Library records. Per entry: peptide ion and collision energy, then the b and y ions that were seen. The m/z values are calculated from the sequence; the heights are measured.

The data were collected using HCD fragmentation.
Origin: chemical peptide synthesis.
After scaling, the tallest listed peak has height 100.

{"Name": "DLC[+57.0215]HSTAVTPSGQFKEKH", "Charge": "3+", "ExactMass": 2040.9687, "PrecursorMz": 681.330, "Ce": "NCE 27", "mz": [156.08, 229.12, 284.17, 389.15, 393.17, 442.70, 493.22, 526.21, 529.27, 579.80, 613.24, 629.33, 688.38, 714.29, 715.38, 758.89, 785.32, 827.42, 879.91, 884.39, 907.44, 943.96, 960.49, 985.44, 1057.54], "abundance": [100, 4, 4, 6, 3, 5, 15, 8, 48, 17, 5, 5, 3, 5, 4, 14, 22, 16, 9, 26, 5, 29, 7, 13, 27], "ann": ["y_1", "b_2", "y_2", "b_3", "b_7++", "b_8++", "b_9++", "b_4", "y_9++", "y_10++", "b_5", "y_11++", "y_5", "b_6", "y_13++", "y_14++", "b_7", "y_15++", "b_16++", "b_8", "y_16++", "b_17++", "y_8", "b_9", "y_9"]}

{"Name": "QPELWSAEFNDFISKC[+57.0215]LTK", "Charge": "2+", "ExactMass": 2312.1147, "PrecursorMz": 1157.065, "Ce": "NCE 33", "mz": [147.11, 226.12, 248.16, 355.16, 361.24, 468.25, 521.28, 649.37, 654.32, 736.40, 741.36, 830.41, 849.49, 923.45, 979.99, 996.55, 1084.01, 1093.04, 1111.58, 1225.62, 1372.69, 1501.74, 1572.77, 1659.80], "abundance": [9, 13, 28, 20, 13, 16, 72, 33, 14, 100, 4, 21, 24, 34, 5, 45, 4, 5, 18, 31, 44, 27, 21, 40], "ann": ["y_1", "b_2", "y_2", "b_3", "y_3", "b_4", "y_4", "y_5", "b_5", "y_6", "b_6", "y_14++", "y_7", "y_15++", "y_16++", "y_8", "b_18++", "y_18++", "y_9", "y_10", "y_11", "y_12", "y_13", "y_14"]}

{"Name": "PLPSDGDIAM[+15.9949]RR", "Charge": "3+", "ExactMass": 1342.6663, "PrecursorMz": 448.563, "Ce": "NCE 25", "mz": [175.12, 211.14, 331.22, 331.69, 417.72, 475.23, 518.75, 567.27, 567.28, 623.81, 662.38, 682.30], "abundance": [1, 12, 1, 3, 5, 1, 3, 100, 100, 5, 1, 1], "ann": ["y_1", "b_2", "y_2", "y_5++", "y_7++", "y_8++", "y_9++", "y_10++", "b_6", "y_11++", "y_5", "b_7"]}

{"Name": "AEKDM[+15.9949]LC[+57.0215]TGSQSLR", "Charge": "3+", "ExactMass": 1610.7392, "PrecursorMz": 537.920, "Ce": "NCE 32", "mz": [175.12, 201.09, 252.15, 288.20, 295.67, 296.13, 324.18, 329.18, 352.67, 374.70, 375.24, 432.68, 444.21, 454.72, 483.21, 503.29, 590.33, 591.24, 647.35, 704.33, 706.34, 748.39, 770.86, 864.36, 908.43, 1021.51, 1168.54, 1283.57], "abundance": [15, 16, 2, 6, 3, 9, 1, 5, 8, 3, 31, 2, 7, 4, 1, 29, 43, 38, 100, 34, 22, 99, 4, 5, 23, 2, 1, 1], "ann": ["y_1", "b_2", "y_4++", "y_2", "y_5++", "b_5++", "y_6++", "b_3", "b_6++", "y_7++", "y_3", "b_7++", "b_4", "y_8++", "b_8++", "y_4", "y_5", "b_5", "y_6", "b_6", "y_12++", "y_7", "y_13++", "b_7", "y_8", "y_9", "y_10", "y_11"]}

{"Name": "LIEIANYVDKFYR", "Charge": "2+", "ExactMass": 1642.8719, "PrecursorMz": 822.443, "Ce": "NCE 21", "mz": [175.12, 227.18, 338.18, 356.22, 469.30, 485.25, 540.34, 552.78, 588.30, 613.35, 644.84, 654.38, 709.36, 728.37, 765.90, 817.45, 827.44, 916.51, 990.50, 1031.54, 1104.55, 1175.58, 1288.67, 1306.70, 1417.71, 1469.77], "abundance": [11, 30, 11, 55, 19, 17, 16, 4, 11, 82, 40, 9, 100, 13, 16, 14, 22, 10, 17, 49, 38, 49, 17, 5, 22, 10], "ann": ["y_1", "b_2", "y_2", "b_3", "b_4", "y_3", "b_5", "y_8++", "y_9++", "y_4", "y_10++", "b_6", "y_11++", "y_5", "y_12++", "b_7", "y_6", "b_8", "y_7", "b_9", "y_8", "y_9", "y_10", "b_11", "y_11", "b_12"]}

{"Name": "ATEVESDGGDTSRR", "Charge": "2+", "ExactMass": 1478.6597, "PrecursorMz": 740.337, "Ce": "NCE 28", "mz": [175.12, 302.13, 374.69, 401.20, 475.72, 519.30, 530.25, 589.77, 654.29, 704.82, 732.30, 748.37, 950.43, 961.37, 1079.47, 1305.56], "abundance": [18, 19, 78, 26, 47, 69, 18, 36, 16, 11, 53, 100, 10, 32, 13, 16], "ann": ["y_1", "b_3", "y_7++", "b_4", "y_9++", "y_4", "b_5", "y_11++", "y_12++", "y_13++", "b_7", "y_7", "y_9", "b_10", "y_10", "b_13"]}

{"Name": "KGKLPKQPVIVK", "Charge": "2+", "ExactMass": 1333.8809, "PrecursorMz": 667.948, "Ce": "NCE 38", "mz": [147.11, 186.12, 246.18, 314.22, 359.27, 427.30, 488.82, 555.39, 780.51, 908.59], "abundance": [100, 34, 41, 26, 24, 28, 30, 56, 26, 44], "ann": ["y_1", "b_2", "y_2", "b_3", "y_3", "b_4", "b_9++", "y_5", "b_7", "y_8"]}

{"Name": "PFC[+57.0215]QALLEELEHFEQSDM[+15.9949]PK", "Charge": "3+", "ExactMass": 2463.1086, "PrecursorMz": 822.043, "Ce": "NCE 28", "mz": [147.11, 244.17, 245.13, 391.20, 405.16, 533.22, 604.25, 632.27, 717.34, 734.35, 817.85, 930.94, 966.46, 997.43, 1030.49, 1110.50, 1110.98], "abundance": [24, 38, 41, 22, 30, 16, 47, 12, 35, 13, 16, 30, 32, 21, 41, 96, 100], "ann": ["y_1", "y_2", "b_2", "y_3", "b_3", "b_4", "b_5", "y_10++", "b_6", "b_12++", "y_13++", "y_15++", "y_16++", "y_8", "y_17++", "y_18++", "b_18++"]}

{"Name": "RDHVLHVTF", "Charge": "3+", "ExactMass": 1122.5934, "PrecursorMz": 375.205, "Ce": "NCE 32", "mz": [166.09, 205.10, 254.63, 267.13, 272.14, 311.18, 358.21, 379.71, 409.19, 508.26, 621.35, 758.41], "abundance": [50, 7, 5, 14, 16, 3, 2, 35, 26, 21, 100, 9], "ann": ["y_1", "b_3++", "b_4++", "y_2", "b_2", "b_5++", "y_6++", "b_6++", "b_3", "b_4", "b_5", "b_6"]}

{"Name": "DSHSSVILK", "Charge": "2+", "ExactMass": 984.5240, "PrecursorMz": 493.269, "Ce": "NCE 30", "mz": [147.11, 203.07, 260.20, 340.13, 373.28, 392.24, 427.16, 435.76, 514.19, 559.38, 613.26, 646.41, 726.34, 783.47, 839.43], "abundance": [86, 6, 49, 21, 8, 100, 12, 38, 8, 11, 38, 57, 50, 10, 10], "ann": ["y_1", "b_2", "y_2", "b_3", "y_3", "y_7++", "b_4", "y_8++", "b_5", "y_5", "b_6", "y_6", "b_7", "y_7", "b_8"]}

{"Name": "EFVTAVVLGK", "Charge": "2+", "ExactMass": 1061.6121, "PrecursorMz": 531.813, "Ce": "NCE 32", "mz": [147.11, 204.13, 277.12, 317.22, 344.22, 376.19, 393.76, 416.29, 477.23, 515.36, 548.27, 586.39, 647.34, 687.44, 786.51, 933.58], "abundance": [4, 26, 30, 41, 3, 3, 1, 33, 1, 31, 1, 45, 1, 100, 40, 2], "ann": ["y_1", "y_2", "b_2", "y_3", "y_7++", "b_3", "y_8++", "y_4", "b_4", "y_5", "b_5", "y_6", "b_6", "y_7", "y_8", "y_9"]}

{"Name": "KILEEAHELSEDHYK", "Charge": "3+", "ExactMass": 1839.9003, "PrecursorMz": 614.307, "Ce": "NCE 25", "mz": [147.11, 242.19, 310.18, 411.23, 447.24, 475.75, 532.29, 613.36, 640.33, 679.30, 697.84, 743.83, 766.37, 778.34, 800.37, 847.90, 856.91, 891.42, 1020.46], "abundance": [18, 8, 7, 20, 16, 29, 15, 6, 5, 7, 31, 14, 8, 21, 100, 17, 96, 14, 8], "ann": ["y_1", "b_2", "y_2", "b_7++", "y_3", "b_8++", "b_9++", "b_5", "b_11++", "y_11++", "b_12++", "y_12++", "b_13++", "y_6", "y_13++", "b_14++", "y_14++", "y_7", "y_8"]}

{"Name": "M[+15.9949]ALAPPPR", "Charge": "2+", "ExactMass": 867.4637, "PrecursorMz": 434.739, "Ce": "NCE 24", "mz": [175.12, 219.08, 233.64, 269.16, 272.17, 332.16, 369.22, 403.20, 466.28, 500.25, 537.31, 650.40, 721.44], "abundance": [3, 38, 9, 1, 2, 49, 6, 16, 100, 1, 62, 37, 6], "ann": ["y_1", "b_2", "y_4++", "y_5++", "y_2", "b_3", "y_3", "b_4", "y_4", "b_5", "y_5", "y_6", "y_7"]}

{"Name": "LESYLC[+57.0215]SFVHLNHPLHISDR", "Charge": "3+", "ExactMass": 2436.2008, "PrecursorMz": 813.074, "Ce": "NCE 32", "mz": [175.12, 243.13, 290.15, 314.16, 330.17, 377.18, 419.23, 487.76, 490.26, 493.23, 544.78, 601.33, 627.32, 669.85, 719.39, 732.35, 792.92, 836.44, 837.46, 916.45, 973.00, 974.52, 1054.53, 1088.56, 1098.04, 1162.57, 1201.64, 1338.70], "abundance": [91, 100, 5, 6, 45, 21, 18, 5, 25, 10, 7, 12, 35, 54, 22, 14, 16, 39, 95, 73, 48, 32, 32, 29, 44, 14, 14, 18], "ann": ["y_1", "b_2", "y_2", "y_5++", "b_3", "y_3", "y_7++", "y_8++", "y_4", "b_4", "y_9++", "y_10++", "y_5", "y_11++", "y_12++", "b_12++", "y_13++", "y_14++", "y_7", "y_15++", "y_16++", "y_8", "y_17++", "y_9", "y_18++", "y_19++", "y_10", "y_11"]}